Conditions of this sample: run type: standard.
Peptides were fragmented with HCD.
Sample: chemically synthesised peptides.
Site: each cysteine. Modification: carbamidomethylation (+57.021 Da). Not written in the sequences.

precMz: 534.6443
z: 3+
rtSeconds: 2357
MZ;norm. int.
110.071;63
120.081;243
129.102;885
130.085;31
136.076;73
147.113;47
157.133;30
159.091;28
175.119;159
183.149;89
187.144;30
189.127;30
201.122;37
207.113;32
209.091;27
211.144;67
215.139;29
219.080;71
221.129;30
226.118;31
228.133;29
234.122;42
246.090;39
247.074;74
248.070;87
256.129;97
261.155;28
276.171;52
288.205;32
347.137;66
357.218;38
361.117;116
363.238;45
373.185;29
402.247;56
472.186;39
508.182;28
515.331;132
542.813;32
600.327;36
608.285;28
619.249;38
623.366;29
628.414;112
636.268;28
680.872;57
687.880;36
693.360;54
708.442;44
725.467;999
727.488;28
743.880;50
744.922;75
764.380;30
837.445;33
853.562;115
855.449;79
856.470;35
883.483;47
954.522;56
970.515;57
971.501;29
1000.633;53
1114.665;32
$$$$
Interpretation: IKDMNFKPLINLR
Certainty: 99%
Modified residues: none; Chemical formula: C73H124N20O18S; Theoretical neutral mass: 1600.9123 Da; Share of listed intensity explained: 52%; Bond coverage: 12 of 12; Order taken from the database: none
Marked peaks: 175.119 -> y1, 288.205 -> y2, 402.247 -> y3, 515.331 -> y4, 628.414 -> y5, 725.467 -> y6, 363.238 -> y6^2, 853.562 -> y7, 1000.633 -> y8, 1114.665 -> y9, 623.366 -> y10^2, 680.872 -> y11^2, 744.922 -> y12^2, 357.218 -> b3, 708.442 -> y6-17, 183.149 -> internal PL-28, 211.144 -> internal PL, 219.080 -> internal DM-28, 228.133 -> internal IN, 246.090 -> internal MN, 247.074 -> internal DM, 276.171 -> internal FK, 361.117 -> internal DMN, 120.081 -> F immonium